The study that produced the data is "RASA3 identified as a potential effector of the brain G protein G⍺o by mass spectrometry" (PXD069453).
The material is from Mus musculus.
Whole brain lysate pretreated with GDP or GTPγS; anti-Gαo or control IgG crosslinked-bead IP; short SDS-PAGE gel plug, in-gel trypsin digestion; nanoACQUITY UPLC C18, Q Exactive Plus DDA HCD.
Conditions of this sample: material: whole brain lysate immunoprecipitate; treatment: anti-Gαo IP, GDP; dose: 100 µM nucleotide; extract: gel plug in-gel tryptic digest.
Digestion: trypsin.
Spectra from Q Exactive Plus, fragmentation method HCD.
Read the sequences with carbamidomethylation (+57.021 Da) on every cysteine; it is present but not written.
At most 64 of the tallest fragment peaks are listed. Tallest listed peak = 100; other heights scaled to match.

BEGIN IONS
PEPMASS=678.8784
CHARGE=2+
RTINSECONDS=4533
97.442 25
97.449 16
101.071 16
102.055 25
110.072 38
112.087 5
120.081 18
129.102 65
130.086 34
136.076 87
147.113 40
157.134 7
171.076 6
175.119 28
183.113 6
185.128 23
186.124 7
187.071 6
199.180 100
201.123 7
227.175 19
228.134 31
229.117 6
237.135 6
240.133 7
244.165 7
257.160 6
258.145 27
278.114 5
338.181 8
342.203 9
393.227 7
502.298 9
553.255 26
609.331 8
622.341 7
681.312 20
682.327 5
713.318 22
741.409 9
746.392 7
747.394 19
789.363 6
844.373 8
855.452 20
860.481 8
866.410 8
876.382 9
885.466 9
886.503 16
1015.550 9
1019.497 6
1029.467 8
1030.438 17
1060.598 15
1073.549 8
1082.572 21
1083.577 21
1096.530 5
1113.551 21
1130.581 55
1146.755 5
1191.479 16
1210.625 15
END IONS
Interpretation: IIDEIRDLNQK
Assignment confidence: 99%
Other candidates: n/a
PTMs: none
Molecular formula: C58H101N17O20
Precursor mass error: +1.0 ppm
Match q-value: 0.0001
Order not fixed by the main ion series: I5-D7, L8-N9
Peak identities: a2+ (199.180) | y1-H2O+ (129.102) | y9+ (1130.581) | y1+ (147.113) | y1-NH3+ (130.086) | y2-NH3+ (258.145) | imm(E) (102.055) | b9+ M+1 (1083.577) | y9-NH3+ (1113.551) | b9+ (1082.572) | b7+ (855.452) | b2+ (227.175) | y7+ (886.503) | imm(Q) (101.071) | b10+ (1210.625) | b3+ (342.203) | y8+ (1015.550) | y4+ (502.298) | y10++ (622.341) | y2-H2O+ (257.160) | imm(R-NH3) (112.087)